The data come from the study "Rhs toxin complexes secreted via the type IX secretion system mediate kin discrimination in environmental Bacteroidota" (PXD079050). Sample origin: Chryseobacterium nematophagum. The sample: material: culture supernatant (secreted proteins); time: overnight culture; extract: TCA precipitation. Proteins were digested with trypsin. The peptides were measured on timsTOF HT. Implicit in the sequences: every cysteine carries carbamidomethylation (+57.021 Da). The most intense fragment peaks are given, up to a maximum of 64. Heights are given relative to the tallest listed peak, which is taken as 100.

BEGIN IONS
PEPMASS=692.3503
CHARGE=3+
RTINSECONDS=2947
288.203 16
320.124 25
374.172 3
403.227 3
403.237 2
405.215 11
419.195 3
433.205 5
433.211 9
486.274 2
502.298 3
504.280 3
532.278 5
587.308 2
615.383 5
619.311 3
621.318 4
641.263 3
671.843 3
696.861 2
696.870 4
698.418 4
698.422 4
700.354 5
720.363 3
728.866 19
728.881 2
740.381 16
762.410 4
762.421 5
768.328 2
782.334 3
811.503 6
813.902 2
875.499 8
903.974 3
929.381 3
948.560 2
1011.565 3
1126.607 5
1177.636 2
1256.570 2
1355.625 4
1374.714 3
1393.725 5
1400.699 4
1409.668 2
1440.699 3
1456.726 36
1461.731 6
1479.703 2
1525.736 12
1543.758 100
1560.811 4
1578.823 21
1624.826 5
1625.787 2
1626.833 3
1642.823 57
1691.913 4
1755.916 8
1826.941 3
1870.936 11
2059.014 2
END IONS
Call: GFDIVSGGTDNHLM[Oxidation]LVDLR
P(correct): 0.99
Modifications: oxidation on M14; Elemental formula: C89H143N25O30S; Calculated monoisotopic mass: 2074.0153 Da; Bonds covered: 15 of 18; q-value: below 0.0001; From protein: Serine hydroxymethyltransferase (glyA, A0A3M7TFI4); Location: 309-327; Protein's organism: Chryseobacterium nematophagum; Neutral mass: 2074.029 Da; Stretches of unproven order: G1-F2, N11-H12, L18-R19
Fragment assignments: 288.203 -> y2, 320.124 -> b3, 403.227 -> y3, 405.215 -> a4, 433.211 -> b4, 502.298 -> y4, 504.280 -> a5, 532.278 -> b5, 615.383 -> y5, 619.311 -> b6, 621.318 -> y10++, 671.843 -> y11++, 696.870 -> y13-CH4SO++, 698.422 -> y6-CH4SO, 700.354 -> y12++, 728.866 -> y13++, 762.421 -> y6, 811.503 -> y7-CH4SO, 875.499 -> y7, 948.560 -> y8-CH4SO, 1126.607 -> y9, 1177.636 -> y10-CH4SO, 1456.726 -> y13, 1525.736 -> y14-H2O, 1543.758 -> y14, 1578.823 -> y15-CH4SO, 1624.826 -> y15-H2O, 1625.787 -> y15-NH3, 1642.823 -> y15, 1691.913 -> y16-CH4SO, 1755.916 -> y16, 1870.936 -> y17